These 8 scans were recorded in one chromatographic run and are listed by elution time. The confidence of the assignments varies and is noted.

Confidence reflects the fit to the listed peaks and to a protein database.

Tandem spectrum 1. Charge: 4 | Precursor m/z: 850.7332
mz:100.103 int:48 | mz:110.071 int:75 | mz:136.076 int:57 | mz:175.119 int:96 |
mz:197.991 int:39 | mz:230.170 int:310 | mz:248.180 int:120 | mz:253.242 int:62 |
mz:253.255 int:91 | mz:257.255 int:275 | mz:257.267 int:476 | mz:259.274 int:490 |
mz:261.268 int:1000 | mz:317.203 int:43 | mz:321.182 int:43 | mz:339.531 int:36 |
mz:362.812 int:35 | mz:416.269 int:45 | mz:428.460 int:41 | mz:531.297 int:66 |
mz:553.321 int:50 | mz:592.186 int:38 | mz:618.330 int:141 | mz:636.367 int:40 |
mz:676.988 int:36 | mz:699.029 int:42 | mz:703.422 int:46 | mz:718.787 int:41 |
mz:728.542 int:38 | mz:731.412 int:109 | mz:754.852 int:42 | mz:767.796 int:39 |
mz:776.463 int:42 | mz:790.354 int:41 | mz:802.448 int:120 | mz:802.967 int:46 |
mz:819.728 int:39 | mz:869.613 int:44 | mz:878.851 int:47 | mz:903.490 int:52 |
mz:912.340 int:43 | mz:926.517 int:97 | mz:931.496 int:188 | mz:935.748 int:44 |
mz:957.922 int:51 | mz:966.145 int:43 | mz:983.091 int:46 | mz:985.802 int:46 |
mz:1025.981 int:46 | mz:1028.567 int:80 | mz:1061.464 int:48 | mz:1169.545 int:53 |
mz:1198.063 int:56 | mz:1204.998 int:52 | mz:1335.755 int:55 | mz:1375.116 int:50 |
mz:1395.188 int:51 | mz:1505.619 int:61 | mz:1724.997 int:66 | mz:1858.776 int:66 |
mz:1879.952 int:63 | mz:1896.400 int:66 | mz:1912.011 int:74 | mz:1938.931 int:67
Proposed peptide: [TMT6plex]-SVDSLAEIEEQEK[TMT6plex]VK[TMT6plex]TPLYHIQR [about even]
Explained peaks: y_1 at 175.119 | y_4 at 553.321 | y_7 at 926.517 | y_22^3 at 1028.567 | b_1 at 317.203 | b_2 at 416.269 | b_3 at 531.297 | b_4 at 618.330 | b_5 at 731.412 | b_6 at 802.448 | b_7 at 931.496 | a_5 at 703.422 | Imm-H at 110.071 | Imm-Y at 136.076 | cleaved tag at 230.170

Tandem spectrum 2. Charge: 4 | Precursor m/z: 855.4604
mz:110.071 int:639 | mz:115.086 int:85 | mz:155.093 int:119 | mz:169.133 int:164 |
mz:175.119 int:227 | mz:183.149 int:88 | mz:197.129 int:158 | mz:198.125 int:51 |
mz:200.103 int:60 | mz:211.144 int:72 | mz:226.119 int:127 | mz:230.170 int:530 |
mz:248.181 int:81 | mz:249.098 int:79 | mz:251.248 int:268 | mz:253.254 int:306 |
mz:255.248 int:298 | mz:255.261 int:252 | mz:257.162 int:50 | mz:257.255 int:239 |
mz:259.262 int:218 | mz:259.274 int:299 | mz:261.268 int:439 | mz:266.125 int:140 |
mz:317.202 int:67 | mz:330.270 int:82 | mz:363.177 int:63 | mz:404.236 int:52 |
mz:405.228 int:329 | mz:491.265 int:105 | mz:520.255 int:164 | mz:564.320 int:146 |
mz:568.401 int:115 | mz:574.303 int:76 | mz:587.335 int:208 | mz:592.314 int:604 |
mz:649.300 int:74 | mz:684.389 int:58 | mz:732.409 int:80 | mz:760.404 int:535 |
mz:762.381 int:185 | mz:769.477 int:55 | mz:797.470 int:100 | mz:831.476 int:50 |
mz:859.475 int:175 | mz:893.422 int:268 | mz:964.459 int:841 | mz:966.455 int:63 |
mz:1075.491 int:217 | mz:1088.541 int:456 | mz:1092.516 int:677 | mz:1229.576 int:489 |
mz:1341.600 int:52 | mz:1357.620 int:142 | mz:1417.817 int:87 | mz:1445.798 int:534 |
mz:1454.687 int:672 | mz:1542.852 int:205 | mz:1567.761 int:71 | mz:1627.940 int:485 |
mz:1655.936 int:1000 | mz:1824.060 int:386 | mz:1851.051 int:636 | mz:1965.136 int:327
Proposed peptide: [TMT6plex]-SSSTPAVGGDK[TMT6plex]PLPVLPQHQAMIEDMVR [almost certain]
PTMs: a TMT 6/10/11-plex tag on the N-terminus and a TMT 6/10/11-plex tag on K11
Matched intensity: 73%
Explained peaks: y_1 at 175.119 | y_3 at 405.228 | y_4 at 520.255 | y_5 at 649.300 | y_6 at 762.381 | y_7 at 893.422 | y_8 at 964.459 | y_9 at 1092.516 | y_10 at 1229.576 | y_12 at 1454.687 | y_13 at 1567.761 | b_1 at 317.202 | b_2 at 404.236 | b_3 at 491.265 | b_4 at 592.314 | b_6 at 760.404 | b_7 at 859.475 | b_10 at 1088.541 | b_11 at 1445.798 | b_12 at 1542.852 | b_13 at 1655.936 | b_16 at 1965.136 | y_2-NH3 at 257.162 | y_9-NH3 at 1075.491 | b_4-H2O at 574.303 | a_4 at 564.320 | a_6 at 732.409 | a_7 at 831.476 | a_13 at 1627.940 | internal PV-CO at 169.133 | internal PL-CO at 183.149 | internal PV at 197.129 | internal PQ-CO at 198.125 | internal QA at 200.103 | internal PL at 211.144 | internal PQ at 226.119 | internal QH at 266.125 | internal PQH at 363.177 | internal K[TMT6plex]PL at 568.401 | internal GGDK[TMT6plex] at 587.335 | Imm-H at 110.071 | cleaved tag at 230.170

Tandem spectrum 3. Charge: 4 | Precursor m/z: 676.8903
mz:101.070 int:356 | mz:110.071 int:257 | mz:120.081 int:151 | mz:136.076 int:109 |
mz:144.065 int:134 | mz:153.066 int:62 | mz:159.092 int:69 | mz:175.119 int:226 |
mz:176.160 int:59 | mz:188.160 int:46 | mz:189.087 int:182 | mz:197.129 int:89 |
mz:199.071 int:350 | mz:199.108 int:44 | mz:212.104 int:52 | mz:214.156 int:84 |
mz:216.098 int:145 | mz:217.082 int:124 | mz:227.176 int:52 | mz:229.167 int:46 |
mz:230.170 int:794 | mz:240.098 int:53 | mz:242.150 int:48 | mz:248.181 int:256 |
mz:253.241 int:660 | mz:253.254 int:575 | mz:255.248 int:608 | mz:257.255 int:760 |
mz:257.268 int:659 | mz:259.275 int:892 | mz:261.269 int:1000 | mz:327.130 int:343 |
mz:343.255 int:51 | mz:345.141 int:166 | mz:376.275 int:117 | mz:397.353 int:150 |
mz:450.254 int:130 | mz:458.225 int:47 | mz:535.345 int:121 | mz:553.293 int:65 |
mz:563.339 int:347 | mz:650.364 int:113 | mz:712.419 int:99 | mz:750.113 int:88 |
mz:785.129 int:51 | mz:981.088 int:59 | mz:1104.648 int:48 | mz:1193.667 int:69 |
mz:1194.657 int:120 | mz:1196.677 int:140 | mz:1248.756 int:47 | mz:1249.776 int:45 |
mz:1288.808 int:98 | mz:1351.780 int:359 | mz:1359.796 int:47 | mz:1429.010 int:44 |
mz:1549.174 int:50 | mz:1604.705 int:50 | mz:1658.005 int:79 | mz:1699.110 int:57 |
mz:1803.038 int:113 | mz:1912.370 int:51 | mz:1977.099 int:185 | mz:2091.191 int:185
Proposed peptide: DTQLISSPEK[TMT6plex]QQLK[TMT6plex]SIFQR [highly likely]
PTMs: a TMT 6/10/11-plex tag on K10 and a TMT 6/10/11-plex tag on K14
Matched intensity: 24%
Organism: Mytilus galloprovincialis
Explained peaks: y_1 at 175.119 | y_5 at 650.364 | y_8 at 1248.756 | b_2 at 217.082 | b_3 at 345.141 | b_4 at 458.225 | y_9-NH3 at 1359.796 | b_2-H2O at 199.071 | b_3-H2O at 327.130 | b_5-H2O at 553.293 | a_2 at 189.087 | Imm-Q at 101.070 | Imm-F at 120.081 | cleaved tag at 230.170

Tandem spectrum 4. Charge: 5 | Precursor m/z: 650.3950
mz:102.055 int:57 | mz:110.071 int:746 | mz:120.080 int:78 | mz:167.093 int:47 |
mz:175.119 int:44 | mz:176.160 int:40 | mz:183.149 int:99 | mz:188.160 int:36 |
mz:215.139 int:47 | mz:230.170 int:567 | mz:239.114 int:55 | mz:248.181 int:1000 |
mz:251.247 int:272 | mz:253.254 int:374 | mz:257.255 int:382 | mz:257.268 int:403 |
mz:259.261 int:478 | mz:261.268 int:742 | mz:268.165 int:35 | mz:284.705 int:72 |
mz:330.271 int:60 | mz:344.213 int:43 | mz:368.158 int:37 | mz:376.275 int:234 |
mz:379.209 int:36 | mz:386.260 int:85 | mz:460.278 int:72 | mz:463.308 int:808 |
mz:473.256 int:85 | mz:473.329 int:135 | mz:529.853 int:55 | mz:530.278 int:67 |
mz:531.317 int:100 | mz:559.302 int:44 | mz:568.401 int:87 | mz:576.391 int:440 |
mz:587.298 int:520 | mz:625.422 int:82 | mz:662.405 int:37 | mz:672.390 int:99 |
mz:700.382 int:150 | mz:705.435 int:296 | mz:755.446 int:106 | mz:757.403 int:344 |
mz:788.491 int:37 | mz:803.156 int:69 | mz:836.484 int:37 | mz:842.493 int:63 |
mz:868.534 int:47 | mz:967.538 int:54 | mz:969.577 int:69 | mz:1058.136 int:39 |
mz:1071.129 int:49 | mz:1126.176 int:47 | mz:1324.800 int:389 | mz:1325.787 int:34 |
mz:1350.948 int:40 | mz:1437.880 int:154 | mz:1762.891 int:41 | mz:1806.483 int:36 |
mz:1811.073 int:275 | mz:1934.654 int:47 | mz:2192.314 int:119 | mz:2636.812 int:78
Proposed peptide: [TMT6plex]-ARNEGGLGPIK[TMT6plex]IPLLSDITHEISK[TMT6plex] picked at isotope +2 [highly likely]
PTMs: a TMT 6/10/11-plex tag on the N-terminus, a TMT 6/10/11-plex tag on K11 and a TMT 6/10/11-plex tag on K24
Matched intensity: 31%
Organism: Mytilus galloprovincialis
Explained peaks: y_1 at 376.275 | y_2 at 463.308 | y_3 at 576.391 | y_4 at 705.435 | y_5 at 842.493 | b_5^2 at 379.209 | y_4-H2O^2 at 344.213 | internal LGP at 268.165 | internal THE at 368.158 | internal PIK[TMT6plex] at 568.401 | internal GPIK[TMT6plex] at 625.422 | Imm-E at 102.055 | Imm-H at 110.071 | cleaved tag at 230.170

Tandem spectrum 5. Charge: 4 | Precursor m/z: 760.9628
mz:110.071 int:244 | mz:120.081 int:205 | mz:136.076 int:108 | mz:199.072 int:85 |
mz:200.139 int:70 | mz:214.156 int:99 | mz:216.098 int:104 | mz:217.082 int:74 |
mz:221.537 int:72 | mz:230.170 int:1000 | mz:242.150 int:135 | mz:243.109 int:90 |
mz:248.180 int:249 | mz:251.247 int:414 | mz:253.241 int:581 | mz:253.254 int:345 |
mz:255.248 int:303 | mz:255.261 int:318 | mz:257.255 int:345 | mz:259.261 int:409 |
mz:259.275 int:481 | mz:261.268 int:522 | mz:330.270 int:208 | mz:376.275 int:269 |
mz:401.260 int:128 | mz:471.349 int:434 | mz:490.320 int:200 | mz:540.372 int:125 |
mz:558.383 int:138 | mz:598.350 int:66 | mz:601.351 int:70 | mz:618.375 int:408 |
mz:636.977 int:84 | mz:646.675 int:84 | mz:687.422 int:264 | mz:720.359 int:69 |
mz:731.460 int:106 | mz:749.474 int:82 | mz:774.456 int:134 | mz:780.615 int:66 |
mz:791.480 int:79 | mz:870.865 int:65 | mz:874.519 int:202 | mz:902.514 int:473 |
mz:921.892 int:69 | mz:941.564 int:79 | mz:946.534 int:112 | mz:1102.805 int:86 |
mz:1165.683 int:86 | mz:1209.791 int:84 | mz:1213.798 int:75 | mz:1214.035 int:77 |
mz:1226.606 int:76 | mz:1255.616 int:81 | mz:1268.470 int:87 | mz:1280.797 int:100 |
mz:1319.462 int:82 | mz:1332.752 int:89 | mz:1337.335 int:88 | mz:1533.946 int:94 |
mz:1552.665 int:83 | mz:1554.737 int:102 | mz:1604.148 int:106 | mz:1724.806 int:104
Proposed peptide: K[TMT6plex]ISESQIQLLEK[TMT6plex]VQNLIQNK[TMT6plex] [highly likely]
PTMs: a TMT 6/10/11-plex tag on K1, a TMT 6/10/11-plex tag on K12 and a TMT 6/10/11-plex tag on K20
Matched intensity: 35%
Organism: Mytilus galloprovincialis
Explained peaks: y_1 at 376.275 | y_2 at 490.320 | y_3 at 618.375 | y_4 at 731.460 | b_2 at 471.349 | b_3 at 558.383 | b_4 at 687.422 | b_5 at 774.456 | b_6 at 902.514 | y_3-NH3 at 601.351 | y_6-NH3 at 941.564 | b_3-H2O at 540.372 | a_1 at 330.270 | a_6 at 874.519 | cleaved tag at 230.170

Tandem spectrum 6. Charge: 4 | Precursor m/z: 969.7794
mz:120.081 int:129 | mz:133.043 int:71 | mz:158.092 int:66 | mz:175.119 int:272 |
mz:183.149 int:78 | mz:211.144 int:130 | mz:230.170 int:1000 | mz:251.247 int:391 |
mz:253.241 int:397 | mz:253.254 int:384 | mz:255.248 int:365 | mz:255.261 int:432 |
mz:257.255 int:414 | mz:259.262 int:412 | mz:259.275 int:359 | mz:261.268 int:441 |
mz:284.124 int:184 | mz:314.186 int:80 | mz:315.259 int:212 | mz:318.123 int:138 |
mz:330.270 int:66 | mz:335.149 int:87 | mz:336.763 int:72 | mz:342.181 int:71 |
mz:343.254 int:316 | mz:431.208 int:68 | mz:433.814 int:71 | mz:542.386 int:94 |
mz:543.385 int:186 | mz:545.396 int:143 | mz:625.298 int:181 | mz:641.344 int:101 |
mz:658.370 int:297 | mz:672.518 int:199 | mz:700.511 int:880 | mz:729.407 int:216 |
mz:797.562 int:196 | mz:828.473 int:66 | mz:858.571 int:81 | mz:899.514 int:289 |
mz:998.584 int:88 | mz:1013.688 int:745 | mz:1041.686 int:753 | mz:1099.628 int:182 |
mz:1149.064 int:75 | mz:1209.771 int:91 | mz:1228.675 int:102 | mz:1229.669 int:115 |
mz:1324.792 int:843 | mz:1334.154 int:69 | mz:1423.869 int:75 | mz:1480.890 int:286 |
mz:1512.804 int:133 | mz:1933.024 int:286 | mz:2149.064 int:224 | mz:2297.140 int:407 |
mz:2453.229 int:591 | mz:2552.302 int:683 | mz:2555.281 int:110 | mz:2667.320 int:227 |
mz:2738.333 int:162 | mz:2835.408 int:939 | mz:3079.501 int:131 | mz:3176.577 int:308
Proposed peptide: none found

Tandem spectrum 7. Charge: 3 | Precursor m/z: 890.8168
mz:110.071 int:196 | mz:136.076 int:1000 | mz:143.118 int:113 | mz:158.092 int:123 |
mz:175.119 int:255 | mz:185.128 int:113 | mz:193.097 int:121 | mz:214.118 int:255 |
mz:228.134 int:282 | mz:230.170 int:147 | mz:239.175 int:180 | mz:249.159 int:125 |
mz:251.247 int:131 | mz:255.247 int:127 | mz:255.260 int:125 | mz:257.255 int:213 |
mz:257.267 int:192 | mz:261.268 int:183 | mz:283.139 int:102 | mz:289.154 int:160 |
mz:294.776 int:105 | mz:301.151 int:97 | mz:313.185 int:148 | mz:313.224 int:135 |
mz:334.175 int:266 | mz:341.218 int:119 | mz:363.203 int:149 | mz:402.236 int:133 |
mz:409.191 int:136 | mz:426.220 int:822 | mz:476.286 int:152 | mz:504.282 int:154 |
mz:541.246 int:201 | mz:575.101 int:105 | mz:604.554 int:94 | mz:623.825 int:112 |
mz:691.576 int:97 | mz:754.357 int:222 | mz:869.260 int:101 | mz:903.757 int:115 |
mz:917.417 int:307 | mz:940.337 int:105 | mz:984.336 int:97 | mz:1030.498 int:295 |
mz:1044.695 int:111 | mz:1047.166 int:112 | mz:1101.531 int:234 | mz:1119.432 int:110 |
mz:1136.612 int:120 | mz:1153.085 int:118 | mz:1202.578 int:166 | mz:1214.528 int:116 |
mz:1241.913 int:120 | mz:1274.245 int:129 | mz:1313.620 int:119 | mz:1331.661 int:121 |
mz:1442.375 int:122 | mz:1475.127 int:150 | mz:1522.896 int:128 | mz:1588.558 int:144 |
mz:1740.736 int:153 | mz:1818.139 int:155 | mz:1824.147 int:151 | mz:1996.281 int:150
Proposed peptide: IGYLGLGVALVGGVAQTALYNVDGGHR [highly likely]
PTMs: none
Matched intensity: 53%
Organism: Mytilus galloprovincialis
Explained peaks: y_1 at 175.119 | y_4 at 426.220 | y_5 at 541.246 | y_7 at 754.357 | y_8 at 917.417 | y_9 at 1030.498 | y_10 at 1101.531 | y_11 at 1202.578 | b_3 at 334.175 | b_5 at 504.282 | y_1-NH3 at 158.092 | y_4-NH3 at 409.191 | y_12-NH3 at 1313.620 | a_2 at 143.118 | a_5 at 476.286 | internal AL at 185.128 | internal NV at 214.118 | internal GLG at 228.134 | internal AQT-H2O at 283.139 | internal AQT at 301.151 | internal VGGV at 313.185 | internal LGLG at 341.218 | Imm-H at 110.071 | Imm-Y at 136.076

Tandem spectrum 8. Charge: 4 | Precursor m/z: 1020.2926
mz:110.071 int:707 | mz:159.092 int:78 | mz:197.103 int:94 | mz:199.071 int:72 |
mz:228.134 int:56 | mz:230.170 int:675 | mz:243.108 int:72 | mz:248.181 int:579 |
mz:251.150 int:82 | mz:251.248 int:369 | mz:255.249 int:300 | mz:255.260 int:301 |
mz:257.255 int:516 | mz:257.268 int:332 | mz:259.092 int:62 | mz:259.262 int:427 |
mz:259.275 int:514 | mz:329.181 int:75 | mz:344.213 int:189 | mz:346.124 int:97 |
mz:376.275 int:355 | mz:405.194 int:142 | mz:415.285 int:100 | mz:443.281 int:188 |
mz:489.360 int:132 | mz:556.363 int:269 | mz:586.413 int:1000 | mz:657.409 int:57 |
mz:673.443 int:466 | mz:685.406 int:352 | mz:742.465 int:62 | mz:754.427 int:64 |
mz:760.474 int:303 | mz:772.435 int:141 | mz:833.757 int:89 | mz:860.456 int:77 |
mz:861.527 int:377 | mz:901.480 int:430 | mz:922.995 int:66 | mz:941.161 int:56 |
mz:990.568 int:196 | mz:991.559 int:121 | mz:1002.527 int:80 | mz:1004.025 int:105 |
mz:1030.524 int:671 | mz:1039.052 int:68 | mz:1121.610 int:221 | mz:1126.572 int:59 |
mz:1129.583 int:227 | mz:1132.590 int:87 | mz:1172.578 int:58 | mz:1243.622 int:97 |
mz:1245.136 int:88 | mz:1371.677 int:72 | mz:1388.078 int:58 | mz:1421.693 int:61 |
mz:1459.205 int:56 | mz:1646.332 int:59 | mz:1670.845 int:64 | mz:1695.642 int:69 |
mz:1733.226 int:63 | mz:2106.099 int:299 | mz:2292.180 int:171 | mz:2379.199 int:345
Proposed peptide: [TMT6plex]-IQTTLESEEVNQVGSFVWTHLTNLMETSSPLK[TMT6plex] picked at isotope +1 [more likely than not]; else [TMT6plex]-IQTTLESEEVNQVGSFVWTHLTN[Deamidated]LMETSSPLK[TMT6plex] [less likely]; else [TMT6plex]-IQ[Deamidated]TTLESEEVNQVGSFVWTHLTNLMETSSPLK[TMT6plex] [less likely]
Organism: Mytilus galloprovincialis
Explained peaks (first sequence): y_1 at 376.275 | y_2 at 489.360 | y_3 at 586.413 | y_4 at 673.443 | y_5 at 760.474 | y_6 at 861.527 | y_7 at 990.568 | y_8 at 1121.610 | y_27^2 at 1646.332 | y_5-H2O at 742.465 | b_9-NH3 at 1243.622 | internal LTN at 329.181 | internal ESE at 346.124 | Imm-H at 110.071 | Imm-W at 159.092 | cleaved tag at 230.170

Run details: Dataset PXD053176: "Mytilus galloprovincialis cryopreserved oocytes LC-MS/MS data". Organism of origin: Mytilus galloprovincialis. Recorded for this sample: material: oocytes; multiplexed conditions: seawater control, DMSO 1.5 M, ethylene glycol 1.5 M, each cryoprotectant with flash freezing or monitored slow freezing; fraction: 8. Peptides were produced with trypsin as the protease. MS used: LTQ Orbitrap Elite.